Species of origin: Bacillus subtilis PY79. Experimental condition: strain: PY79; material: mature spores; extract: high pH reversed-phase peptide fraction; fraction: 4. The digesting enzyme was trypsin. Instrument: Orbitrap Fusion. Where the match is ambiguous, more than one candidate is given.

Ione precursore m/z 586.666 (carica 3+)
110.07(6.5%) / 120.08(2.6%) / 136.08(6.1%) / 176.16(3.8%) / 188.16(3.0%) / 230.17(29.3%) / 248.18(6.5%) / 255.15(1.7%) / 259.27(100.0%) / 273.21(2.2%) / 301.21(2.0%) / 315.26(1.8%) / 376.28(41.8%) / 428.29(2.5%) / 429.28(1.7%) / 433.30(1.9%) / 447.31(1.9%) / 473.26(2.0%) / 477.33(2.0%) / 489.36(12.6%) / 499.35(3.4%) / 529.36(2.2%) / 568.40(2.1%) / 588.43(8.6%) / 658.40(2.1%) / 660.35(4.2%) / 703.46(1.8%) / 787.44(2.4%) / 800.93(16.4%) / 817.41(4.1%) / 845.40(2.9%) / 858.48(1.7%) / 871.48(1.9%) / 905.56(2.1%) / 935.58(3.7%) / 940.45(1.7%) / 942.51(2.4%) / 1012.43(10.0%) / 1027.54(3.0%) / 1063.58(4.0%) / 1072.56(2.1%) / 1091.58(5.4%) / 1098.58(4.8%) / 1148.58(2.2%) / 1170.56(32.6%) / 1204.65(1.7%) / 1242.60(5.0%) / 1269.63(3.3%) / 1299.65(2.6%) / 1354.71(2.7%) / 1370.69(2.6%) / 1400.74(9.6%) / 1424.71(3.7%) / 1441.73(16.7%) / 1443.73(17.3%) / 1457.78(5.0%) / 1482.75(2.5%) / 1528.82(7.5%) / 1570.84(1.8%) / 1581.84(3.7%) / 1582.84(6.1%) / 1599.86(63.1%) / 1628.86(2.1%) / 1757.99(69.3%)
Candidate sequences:
1) (tmt)-AGSSQYPIDVLK(tmt) and a sodium ion in place of a proton (+21.982 Da), position not fixed by the fragments	90%
Observed mass: 1756.976 Da
Peak identities:
110.07(6.5%) "unknown" / 120.08(2.6%) "unknown" / 136.08(6.1%) "Imm-Y" / 176.16(3.8%) "unknown" / 188.16(3.0%) "unknown" / 230.17(29.3%) "cleaved tag" / 248.18(6.5%) "unknown" / 255.15(1.7%) "unknown" / 259.27(100.0%) "unknown" / 273.21(2.2%) "a1" / 301.21(2.0%) "b1" / 315.26(1.8%) "unknown" / 376.28(41.8%) "y1" / 428.29(2.5%) "unknown" / 429.28(1.7%) "unknown" / 433.30(1.9%) "unknown" / 447.31(1.9%) "unknown" / 473.26(2.0%) "unknown" / 477.33(2.0%) "unknown" / 489.36(12.6%) "y2" / 499.35(3.4%) "unknown" / 529.36(2.2%) "unknown" / 568.40(2.1%) "unknown" / 588.43(8.6%) "y3" / 658.40(2.1%) "unknown" / 660.35(4.2%) "b5" / 703.46(1.8%) "unknown" / 787.44(2.4%) "unknown" / 800.93(16.4%) "unknown" / 817.41(4.1%) "unknown" / 845.40(2.9%) "unknown" / 858.48(1.7%) "unknown" / 871.48(1.9%) "unknown" / 905.56(2.1%) "unknown" / 935.58(3.7%) "y6" / 940.45(1.7%) "unknown" / 942.51(2.4%) "unknown" / 1012.43(10.0%) "unknown" / 1027.54(3.0%) "unknown" / 1063.58(4.0%) "unknown" / 1072.56(2.1%) "unknown" / 1091.58(5.4%) "unknown" / 1098.58(4.8%) "unknown" / 1148.58(2.2%) "unknown" / 1170.56(32.6%) "b9" / 1204.65(1.7%) "unknown" / 1242.60(5.0%) "unknown" / 1269.63(3.3%) "b10" / 1299.65(2.6%) "unknown" / 1354.71(2.7%) "unknown" / 1370.69(2.6%) "unknown" / 1400.74(9.6%) "unknown" / 1424.71(3.7%) "unknown" / 1441.73(16.7%) "unknown" / 1443.73(17.3%) "unknown" / 1457.78(5.0%) "y11" / 1482.75(2.5%) "unknown" / 1528.82(7.5%) "unknown" / 1570.84(1.8%) "unknown" / 1581.84(3.7%) "unknown" / 1582.84(6.1%) "unknown" / 1599.86(63.1%) "unknown" / 1628.86(2.1%) "unknown" / 1757.99(69.3%) "parent"